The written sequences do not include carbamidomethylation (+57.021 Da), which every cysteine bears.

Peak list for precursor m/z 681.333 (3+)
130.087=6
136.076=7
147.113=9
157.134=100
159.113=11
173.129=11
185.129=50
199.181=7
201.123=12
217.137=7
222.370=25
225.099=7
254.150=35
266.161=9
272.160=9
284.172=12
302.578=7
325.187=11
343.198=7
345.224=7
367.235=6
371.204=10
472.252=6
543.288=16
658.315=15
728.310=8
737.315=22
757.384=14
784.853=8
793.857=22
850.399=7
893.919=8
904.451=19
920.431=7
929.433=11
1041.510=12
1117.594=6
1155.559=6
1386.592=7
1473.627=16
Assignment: AIASLLSDDDHFVDATSHK
Conf.: near certain
PTMs: none; Calculated mass: 2040.9752 Da; Share of listed intensity explained: 85%; Cleavages seen: 15 of 18; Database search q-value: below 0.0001; Protein's organism: Cajanus cajan; Measured neutral mass: 2040.977 Da; Stretches of unproven order: A1-I2
Peak assignments: {"y1 +K": 147.113, "y2 +H": 284.172, "y3 +S": 371.204, "y4 +T": 472.252, "y5 +A": 543.288, "y6 +D": 658.315, "y7 +V": 757.384, "y8 +F": 904.451, "y9 +H": 1041.510, "y12 +DDD": 1386.592, "y13 +S": 1473.627, "y13²⁺": 737.315, "y14²⁺ +L": 793.857, "y15²⁺ +L": 850.399, "y16²⁺ +S": 893.919, "y17²⁺ +A": 929.433, "b2 +AI": 185.129, "b4 +AS": 343.198, "y1-NH3": 130.087, "y2-H2O": 266.161, "y13-H2O²⁺": 728.310, "y14-H2O²⁺": 784.853, "y17-H2O²⁺": 920.431, "b4-H2O": 325.187, "a2": 157.134, "SL-CO internal": 173.129, "SL internal": 201.123, "SH internal": 225.099, "IAS-H2O internal": 254.150, "IAS internal": 272.160}

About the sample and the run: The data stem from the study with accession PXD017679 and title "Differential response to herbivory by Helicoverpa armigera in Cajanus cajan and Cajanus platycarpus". The sample was sourced from Cajanus cajan. Experimental condition: material: leaf. For digestion, trypsin was used. Recorded on Q Exactive HF.